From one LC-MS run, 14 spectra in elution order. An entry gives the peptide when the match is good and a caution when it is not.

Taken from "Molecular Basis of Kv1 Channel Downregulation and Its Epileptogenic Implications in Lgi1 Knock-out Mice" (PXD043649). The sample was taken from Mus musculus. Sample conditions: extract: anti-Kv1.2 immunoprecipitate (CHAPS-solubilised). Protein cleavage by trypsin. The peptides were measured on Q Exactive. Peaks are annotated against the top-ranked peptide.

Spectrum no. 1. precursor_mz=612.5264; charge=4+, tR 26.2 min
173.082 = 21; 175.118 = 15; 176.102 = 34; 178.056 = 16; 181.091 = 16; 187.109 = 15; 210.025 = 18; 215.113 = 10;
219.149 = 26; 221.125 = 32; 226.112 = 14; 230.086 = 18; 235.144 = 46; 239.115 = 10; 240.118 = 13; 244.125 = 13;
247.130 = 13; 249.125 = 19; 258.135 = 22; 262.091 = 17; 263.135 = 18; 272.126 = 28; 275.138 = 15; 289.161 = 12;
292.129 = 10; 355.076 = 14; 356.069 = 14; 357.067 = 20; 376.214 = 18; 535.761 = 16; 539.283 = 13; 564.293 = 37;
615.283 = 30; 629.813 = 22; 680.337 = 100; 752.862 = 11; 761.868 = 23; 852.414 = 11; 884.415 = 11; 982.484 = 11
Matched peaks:
376.214: y3 +TQK
539.283: y4 +Y
884.415: y14++
272.126: b3 +GDV
852.414: y14-CH4SO++
244.125: a3
Sequence: GDVFTC[Carbamidomethyl]SVM[Oxidation]HEALHNH[Carbamidomethyl]YTQK [unlikely, 10%]; else GDVFTC[Carbamidomethyl]SVM[Oxidation]HEALH[Carbamidomethyl]NHYTQK [unlikely, 10%]; else GDVFTC[Carbamidomethyl]SVM[Oxidation]H[Carbamidomethyl]EALHNHYTQK [unlikely, 10%]; else GDVFTC[Carbamidomethyl]SVM[Oxidation]HE[Carbamidomethyl]ALHNHYTQK [unlikely, 10%]

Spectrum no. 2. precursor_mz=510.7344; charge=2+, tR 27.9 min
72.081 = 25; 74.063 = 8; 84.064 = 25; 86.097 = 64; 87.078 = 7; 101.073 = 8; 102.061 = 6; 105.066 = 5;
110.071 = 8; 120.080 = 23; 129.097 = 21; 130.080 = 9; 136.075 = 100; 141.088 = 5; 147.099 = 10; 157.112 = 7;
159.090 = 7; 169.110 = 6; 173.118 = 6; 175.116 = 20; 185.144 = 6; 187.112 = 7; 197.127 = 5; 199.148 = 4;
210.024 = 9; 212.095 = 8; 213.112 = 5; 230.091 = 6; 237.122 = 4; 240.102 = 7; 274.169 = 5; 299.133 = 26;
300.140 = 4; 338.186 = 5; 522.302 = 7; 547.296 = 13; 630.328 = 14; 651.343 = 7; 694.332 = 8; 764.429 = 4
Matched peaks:
175.116: y1 +R
547.296: y4 +SWV
694.332: y5 +M[Oxidation]
299.133: a2
72.081: V immonium
136.075: Y immonium
159.090: W immonium
Sequence: YYM[Oxidation]SWVR [possible, 60%]

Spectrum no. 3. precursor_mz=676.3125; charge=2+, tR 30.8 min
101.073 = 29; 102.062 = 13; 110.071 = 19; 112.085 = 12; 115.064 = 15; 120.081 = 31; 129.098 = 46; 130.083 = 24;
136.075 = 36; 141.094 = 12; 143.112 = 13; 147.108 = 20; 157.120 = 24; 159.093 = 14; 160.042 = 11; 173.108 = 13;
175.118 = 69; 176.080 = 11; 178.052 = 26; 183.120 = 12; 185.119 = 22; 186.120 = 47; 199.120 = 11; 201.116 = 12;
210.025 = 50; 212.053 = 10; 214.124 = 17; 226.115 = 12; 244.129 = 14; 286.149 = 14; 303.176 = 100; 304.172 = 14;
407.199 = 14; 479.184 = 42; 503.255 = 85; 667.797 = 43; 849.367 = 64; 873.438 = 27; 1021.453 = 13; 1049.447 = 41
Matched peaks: -
Sequence: no peptide assigned

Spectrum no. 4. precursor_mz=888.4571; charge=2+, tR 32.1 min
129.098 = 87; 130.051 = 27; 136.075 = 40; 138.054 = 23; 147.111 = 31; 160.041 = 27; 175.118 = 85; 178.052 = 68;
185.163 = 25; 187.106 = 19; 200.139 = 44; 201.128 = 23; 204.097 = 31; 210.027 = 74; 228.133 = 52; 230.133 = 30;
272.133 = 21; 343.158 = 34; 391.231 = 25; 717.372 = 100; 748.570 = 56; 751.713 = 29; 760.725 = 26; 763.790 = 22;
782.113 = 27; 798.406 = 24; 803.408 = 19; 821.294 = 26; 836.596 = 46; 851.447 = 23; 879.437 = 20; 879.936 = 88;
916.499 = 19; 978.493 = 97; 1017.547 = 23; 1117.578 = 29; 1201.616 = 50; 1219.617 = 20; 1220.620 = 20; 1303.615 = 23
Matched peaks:
175.118: y1 +R
978.493: y8
717.372: y11++ +IE[Carbamidomethyl]R
228.133: b2 +NL
343.158: b3 +D
798.406: b6 +IE[Carbamidomethyl]R
272.133: y2-NH3
1117.578: y9-NH3
200.139: a2
879.437: precursor-H2O++
879.936: precursor-NH3++
136.075: Y immonium
Sequence: NLDIE[Carbamidomethyl]RPTYTNLNR [possible, 40%]

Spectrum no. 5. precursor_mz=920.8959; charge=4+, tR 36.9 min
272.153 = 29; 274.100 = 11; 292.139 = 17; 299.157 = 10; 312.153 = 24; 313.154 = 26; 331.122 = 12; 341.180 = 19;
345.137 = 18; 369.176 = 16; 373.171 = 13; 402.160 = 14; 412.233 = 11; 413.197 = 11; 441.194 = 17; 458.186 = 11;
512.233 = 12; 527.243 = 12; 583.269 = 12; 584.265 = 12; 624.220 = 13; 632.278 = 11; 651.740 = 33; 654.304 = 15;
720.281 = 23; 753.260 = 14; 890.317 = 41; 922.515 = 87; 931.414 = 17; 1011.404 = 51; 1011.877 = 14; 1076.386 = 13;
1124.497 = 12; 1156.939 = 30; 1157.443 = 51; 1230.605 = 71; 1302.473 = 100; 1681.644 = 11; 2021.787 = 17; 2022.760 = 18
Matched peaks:
624.220: y4
753.260: y5 +E
890.317: y6 +H
1076.386: y8 +AD
1302.473: y10 +PE
651.740: y10++
1681.644: y13 +TYD
2021.787: y16 +PQD
1011.404: y16++
720.281: y17+++ +H
1156.939: y19++ +PG
527.243: b6-H2O
274.100: internal TGD
292.139: internal PGH
312.153: internal DPV
345.137: internal QDT
369.176: internal PVD[Carbamidomethyl]
632.278: internal PGHPQD
1157.443: y19++ 13C
Sequence: TVATGDPVD[Carbamidomethyl]EAAALPGHPQDTYDPEADHEC[Carbamidomethyl]C[Carbamidomethyl]ER [unlikely, 10%]; else TVATGD[Carbamidomethyl]PVDEAAALPGHPQDTYDPEADHEC[Carbamidomethyl]C[Carbamidomethyl]ER [unlikely, 10%]; else TVATGDPVDE[Carbamidomethyl]AAALPGHPQDTYDPEADHEC[Carbamidomethyl]C[Carbamidomethyl]ER [unlikely, 10%]

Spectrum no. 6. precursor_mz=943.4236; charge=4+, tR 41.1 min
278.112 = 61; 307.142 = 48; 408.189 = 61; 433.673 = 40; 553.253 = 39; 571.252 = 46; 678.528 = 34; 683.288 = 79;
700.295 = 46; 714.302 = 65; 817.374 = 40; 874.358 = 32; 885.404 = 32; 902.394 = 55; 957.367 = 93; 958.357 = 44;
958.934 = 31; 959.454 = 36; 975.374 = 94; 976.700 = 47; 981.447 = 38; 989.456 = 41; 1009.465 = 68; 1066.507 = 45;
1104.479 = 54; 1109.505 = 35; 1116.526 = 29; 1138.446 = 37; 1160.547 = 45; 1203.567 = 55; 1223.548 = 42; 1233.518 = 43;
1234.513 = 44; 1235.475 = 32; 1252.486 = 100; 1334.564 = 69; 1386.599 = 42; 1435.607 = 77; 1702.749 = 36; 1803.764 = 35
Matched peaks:
307.142: y2 +C[Carbamidomethyl]K
408.189: y3 +T
571.252: y4 +Y
700.295: y5 +E
885.404: y6 +K[Carbamidomethyl]
1109.505: y8 +SH
1223.548: y9 +N
1386.599: y10 +Y
1702.749: y13 +STQ
1803.764: y14 +T
902.394: y14++
958.934: y15++ +L
1009.465: y16++ +T
1116.526: y18++ +TL
1203.567: y20++ +SS
714.302: b7
975.374: b9 +C[Carbamidomethyl]T
1138.446: b10 +Y
1252.486: b11 +N
553.253: y4-H2O
957.367: b9-H2O
958.357: b9-NH3
1235.475: b11-NH3
1435.607: b13-NH3
278.112: internal YN
Sequence: TPQNSADC[Carbamidomethyl]TYNLSSTLTLTSTQYNSHK[Carbamidomethyl]EYTC[Carbamidomethyl]K [possible, 50%]; else TPQNSADC[Carbamidomethyl]TYNLSSTLTLTSTQYNSH[Carbamidomethyl]KEYTC[Carbamidomethyl]K [unlikely, 10%]; else TPQNSADC[Carbamidomethyl]TYNLSSTLTLTSTQYNSHKE[Carbamidomethyl]YTC[Carbamidomethyl]K [unlikely, 10%]

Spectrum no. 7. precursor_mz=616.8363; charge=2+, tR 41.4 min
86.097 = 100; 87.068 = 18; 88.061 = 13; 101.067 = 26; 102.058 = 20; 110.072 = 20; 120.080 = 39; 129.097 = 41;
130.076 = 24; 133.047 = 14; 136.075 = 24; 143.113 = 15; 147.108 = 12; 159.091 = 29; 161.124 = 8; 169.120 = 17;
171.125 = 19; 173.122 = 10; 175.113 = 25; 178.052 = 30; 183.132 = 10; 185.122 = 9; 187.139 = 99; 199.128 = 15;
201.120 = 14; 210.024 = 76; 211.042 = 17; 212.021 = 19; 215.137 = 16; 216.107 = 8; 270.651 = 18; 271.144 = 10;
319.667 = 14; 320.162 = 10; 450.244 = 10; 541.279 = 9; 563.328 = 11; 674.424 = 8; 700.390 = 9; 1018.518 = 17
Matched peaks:
674.424: y5
1018.518: y8 +DND
215.137: b2 +TL
86.097: L/I immonium
Sequence: TLDNDIM[Carbamidomethyl]LIK [unlikely, 25%]

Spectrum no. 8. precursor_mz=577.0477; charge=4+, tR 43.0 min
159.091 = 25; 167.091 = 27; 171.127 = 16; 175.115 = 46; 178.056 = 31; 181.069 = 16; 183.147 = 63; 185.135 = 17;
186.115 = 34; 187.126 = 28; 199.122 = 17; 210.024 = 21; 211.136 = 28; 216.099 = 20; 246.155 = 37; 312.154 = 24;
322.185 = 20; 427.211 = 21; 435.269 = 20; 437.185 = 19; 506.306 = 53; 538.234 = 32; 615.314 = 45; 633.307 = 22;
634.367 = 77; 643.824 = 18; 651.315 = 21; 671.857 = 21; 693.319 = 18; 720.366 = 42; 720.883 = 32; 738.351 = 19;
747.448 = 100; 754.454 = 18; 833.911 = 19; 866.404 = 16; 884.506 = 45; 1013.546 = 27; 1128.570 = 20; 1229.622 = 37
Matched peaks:
322.185: y2 +FR
435.269: y3 +L
506.306: y4 +A
634.367: y5 +Q
747.448: y6 +L
884.506: y7 +H
1013.546: y8 +E
1128.570: y9 +D
1229.622: y10 +T
615.314: y10++
671.857: y11++ +L
437.185: b3 +[Carbamidomethyl]-NQH
538.234: b4 +T
651.315: b5 +L
738.351: b6 +S
866.404: b7 +Q
633.307: b5-H2O
693.319: internal PLTDEH
Sequence: [Carbamidomethyl]-NQHTLSQPLTDEHLQALFR [possible, 55%]; else NQH[Carbamidomethyl]TLSQPLTDEHLQALFR [unlikely, 20%]

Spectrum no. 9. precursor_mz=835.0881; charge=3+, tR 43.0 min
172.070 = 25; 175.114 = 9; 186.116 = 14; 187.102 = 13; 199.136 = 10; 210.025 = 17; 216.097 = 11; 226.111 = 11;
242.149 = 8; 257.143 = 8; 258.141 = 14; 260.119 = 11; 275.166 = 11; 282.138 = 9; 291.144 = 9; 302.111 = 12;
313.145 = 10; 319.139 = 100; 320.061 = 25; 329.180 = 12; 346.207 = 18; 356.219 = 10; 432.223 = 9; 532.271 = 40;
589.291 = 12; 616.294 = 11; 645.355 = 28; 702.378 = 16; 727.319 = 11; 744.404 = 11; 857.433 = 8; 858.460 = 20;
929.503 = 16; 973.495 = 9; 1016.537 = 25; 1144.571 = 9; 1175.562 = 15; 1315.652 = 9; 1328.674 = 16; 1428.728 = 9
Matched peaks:
275.166: y2 +QK
346.207: y3 +A
532.271: y5 +GE
645.355: y6 +L
858.460: y8 +NV
929.503: y9 +A
1016.537: y10 +S
1328.674: y13 +PSQ
172.070: b2 +NG
319.139: b3 +F
432.223: b4 +I
1175.562: b10
258.141: y2-NH3
329.180: y3-NH3
302.111: b3-NH3
291.144: a3
216.097: internal QS
242.149: internal IQ
Sequence: NGFIQSLKD[Carbamidomethyl]DPSQSANVLGEAQK [unlikely, 30%]; else NGFIQSLKDD[Carbamidomethyl]PSQSANVLGEAQK [unlikely, 30%]; else NGFIQSLK[Carbamidomethyl]DDPSQSANVLGEAQK [unlikely, 10%]

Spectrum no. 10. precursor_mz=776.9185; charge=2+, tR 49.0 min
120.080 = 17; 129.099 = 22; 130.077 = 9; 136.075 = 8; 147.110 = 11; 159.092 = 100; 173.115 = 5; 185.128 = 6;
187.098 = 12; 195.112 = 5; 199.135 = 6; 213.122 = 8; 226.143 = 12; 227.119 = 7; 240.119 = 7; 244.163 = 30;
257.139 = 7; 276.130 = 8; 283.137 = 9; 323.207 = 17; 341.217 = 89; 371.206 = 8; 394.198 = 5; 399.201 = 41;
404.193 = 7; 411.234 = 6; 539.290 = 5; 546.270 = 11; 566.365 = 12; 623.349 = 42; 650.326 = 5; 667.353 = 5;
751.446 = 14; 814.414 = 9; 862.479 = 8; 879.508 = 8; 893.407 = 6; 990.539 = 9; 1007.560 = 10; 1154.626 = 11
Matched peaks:
147.110: y1 +K
244.163: y2 +P
341.217: y3 +P
623.349: y6 +PGQ
751.446: y7 +K
879.508: y8 +Q
1007.560: y9 +Q
1154.626: y10 +F
213.122: b2 +[Formyl]-LA
399.201: b3 +W
546.270: b4 +F
323.207: y3-H2O
862.479: y8-NH3
990.539: y9-NH3
195.112: b2-H2O
185.128: a2
371.206: a3
283.137: internal PGQ
404.193: internal FQQ
411.234: internal QKPG
120.080: F immonium
159.092: W immonium
Sequence: [Formyl]-LAWFQQKPGQPPK [probable, 90%]
Chemical formula: C74H109N19O18
Mass error: +1.7 ppm

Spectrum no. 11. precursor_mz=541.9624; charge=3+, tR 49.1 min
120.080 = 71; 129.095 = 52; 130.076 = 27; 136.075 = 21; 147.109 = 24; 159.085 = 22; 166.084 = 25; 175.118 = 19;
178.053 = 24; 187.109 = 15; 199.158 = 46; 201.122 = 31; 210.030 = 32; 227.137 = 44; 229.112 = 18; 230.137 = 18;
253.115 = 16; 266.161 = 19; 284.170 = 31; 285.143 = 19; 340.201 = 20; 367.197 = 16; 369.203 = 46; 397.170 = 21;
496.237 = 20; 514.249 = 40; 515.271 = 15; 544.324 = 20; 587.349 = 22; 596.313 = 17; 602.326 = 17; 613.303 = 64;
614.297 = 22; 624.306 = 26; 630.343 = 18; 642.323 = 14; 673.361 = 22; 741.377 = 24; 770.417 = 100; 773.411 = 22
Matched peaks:
284.170: y2 +HK
544.324: y4 +LF
673.361: y5 +E
770.417: y6 +P
514.249: b4
741.377: b6 +VQ
266.161: y2-H2O
367.197: b3-H2O
496.237: b4-H2O
120.080: F immonium
Sequence: [Formyl]-EKVEVQLPELFHK [likely, 80%]

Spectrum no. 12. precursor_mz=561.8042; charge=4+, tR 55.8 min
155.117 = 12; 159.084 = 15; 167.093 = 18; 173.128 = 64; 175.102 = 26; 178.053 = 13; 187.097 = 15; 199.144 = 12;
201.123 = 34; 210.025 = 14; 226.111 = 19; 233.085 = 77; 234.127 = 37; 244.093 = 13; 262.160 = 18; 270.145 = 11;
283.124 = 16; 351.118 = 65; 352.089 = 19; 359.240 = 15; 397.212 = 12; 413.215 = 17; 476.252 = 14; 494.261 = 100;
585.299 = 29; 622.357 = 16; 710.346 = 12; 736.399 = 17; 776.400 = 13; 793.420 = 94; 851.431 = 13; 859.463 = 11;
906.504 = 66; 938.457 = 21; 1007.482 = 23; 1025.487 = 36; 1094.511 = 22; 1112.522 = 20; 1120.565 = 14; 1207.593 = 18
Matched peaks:
397.212: y3 +YSK
494.261: y4 +P
622.357: y5 +K
736.399: y6 +N
793.420: y7 +G
906.504: y8 +L
201.123: b2 +LS
476.252: y4-H2O
776.400: y7-NH3
270.145: b3-H2O
1120.565: b10-H2O
1207.593: b11-H2O
173.128: a2
Sequence: LSSSIVH[Carbamidomethyl]EIDSILGNKPYSK [unlikely, 15%]; else LSSSIVHEID[Carbamidomethyl]SILGNKPYSK [unlikely, 10%]; else LSSSIVHE[Carbamidomethyl]IDSILGNKPYSK [unlikely, 10%]

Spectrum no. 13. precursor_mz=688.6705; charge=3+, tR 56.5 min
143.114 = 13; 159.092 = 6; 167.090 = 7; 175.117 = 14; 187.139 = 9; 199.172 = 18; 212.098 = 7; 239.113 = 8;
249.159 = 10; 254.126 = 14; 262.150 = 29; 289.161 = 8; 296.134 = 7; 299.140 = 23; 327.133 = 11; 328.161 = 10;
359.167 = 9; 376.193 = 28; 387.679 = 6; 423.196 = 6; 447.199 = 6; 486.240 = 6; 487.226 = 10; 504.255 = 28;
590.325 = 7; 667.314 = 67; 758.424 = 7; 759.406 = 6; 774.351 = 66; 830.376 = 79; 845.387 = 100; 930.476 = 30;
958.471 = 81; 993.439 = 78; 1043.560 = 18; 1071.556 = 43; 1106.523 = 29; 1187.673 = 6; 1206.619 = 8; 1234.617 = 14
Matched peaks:
175.117: y1 +R
289.161: y3 +GG
376.193: y4 +S
504.255: y5 +Q
667.314: y6 +Y
830.376: y7 +Y
993.439: y8 +Y
1106.523: y9 +L
774.351: b6
387.679: b6++
845.387: b7 +A
423.196: b7++
958.471: b8 +I
1071.556: b9 +L
1234.617: b10 +Y
359.167: y4-NH3
486.240: y5-H2O
487.226: y5-NH3
254.126: b2-NH3
930.476: a8
1043.560: a9
1206.619: a10
299.140: internal YY-CO
327.133: internal YY
Sequence: NRPSFD[Carbamidomethyl]AILYYYQSGGR [possible, 60%]; else [Carbamidomethyl]-NRPSFDAILYYYQSGGR [unlikely, 5%]

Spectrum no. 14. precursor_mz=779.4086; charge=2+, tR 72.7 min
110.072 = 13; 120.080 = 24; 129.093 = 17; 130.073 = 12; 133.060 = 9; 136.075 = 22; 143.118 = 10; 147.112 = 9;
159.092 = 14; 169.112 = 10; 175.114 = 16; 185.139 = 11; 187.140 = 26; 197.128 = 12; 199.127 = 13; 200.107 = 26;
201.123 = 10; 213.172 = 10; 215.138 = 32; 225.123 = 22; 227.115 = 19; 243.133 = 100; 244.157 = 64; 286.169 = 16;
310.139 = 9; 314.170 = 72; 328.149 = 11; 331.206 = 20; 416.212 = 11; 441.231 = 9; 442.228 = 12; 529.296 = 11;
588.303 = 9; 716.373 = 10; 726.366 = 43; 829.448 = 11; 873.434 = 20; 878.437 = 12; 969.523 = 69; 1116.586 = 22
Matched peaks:
147.112: y1 +K
416.212: y4 +GDP
529.296: y5 +L
969.523: y9
1116.586: y10 +F
243.133: b2 +[Formyl]-TL
314.170: b3 +A
442.228: b4 +Q
225.123: b2-H2O
215.138: a2
310.139: internal PET-H2O
328.149: internal PET
441.231: internal PETL
120.080: F immonium
Sequence: [Formyl]-TLAQFPETLLGDPK [likely, 80%]; else T[Formyl]LAQFPETLLGDPK [unlikely, 5%]
Species: Mus musculus